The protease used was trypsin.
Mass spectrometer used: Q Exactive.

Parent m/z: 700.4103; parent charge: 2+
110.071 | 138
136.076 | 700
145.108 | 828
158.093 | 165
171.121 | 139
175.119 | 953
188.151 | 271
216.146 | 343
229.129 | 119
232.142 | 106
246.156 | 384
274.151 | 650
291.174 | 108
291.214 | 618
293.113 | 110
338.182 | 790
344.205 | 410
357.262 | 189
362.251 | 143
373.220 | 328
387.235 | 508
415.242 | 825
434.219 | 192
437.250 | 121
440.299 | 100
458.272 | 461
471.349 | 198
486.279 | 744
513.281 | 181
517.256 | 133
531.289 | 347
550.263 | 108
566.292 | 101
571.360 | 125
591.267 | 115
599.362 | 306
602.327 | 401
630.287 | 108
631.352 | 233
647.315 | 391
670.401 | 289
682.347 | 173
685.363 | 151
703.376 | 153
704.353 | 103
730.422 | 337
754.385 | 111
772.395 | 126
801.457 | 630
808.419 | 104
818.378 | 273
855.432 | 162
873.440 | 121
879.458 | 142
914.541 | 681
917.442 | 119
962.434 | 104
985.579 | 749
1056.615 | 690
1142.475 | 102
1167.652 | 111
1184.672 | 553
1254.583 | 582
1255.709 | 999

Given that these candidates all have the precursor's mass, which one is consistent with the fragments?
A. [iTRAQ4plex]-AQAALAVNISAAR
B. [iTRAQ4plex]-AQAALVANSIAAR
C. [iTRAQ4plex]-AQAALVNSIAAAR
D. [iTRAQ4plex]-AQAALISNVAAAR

Choice A ([iTRAQ4plex]-AQAALAVNISAAR). Matching the b and y ions to the spectrum gives 15 for A, 13 for B, 12 for C and 12 for D.

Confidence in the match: 0.99
Assignments:
y1: 175.119
y2: 246.156
y6: 631.352
y7: 730.422
y8: 801.457
y9: 914.541
y10: 985.579
y11: 1056.615
y12: 1184.672
b1: 216.146
b2: 344.205
b3: 415.242
b4: 486.279
b5: 599.362
b6: 670.401
y1-17: 158.093
y2-17: 229.129
y12-17: 1167.652
a1: 188.151
cleaved tag: 145.108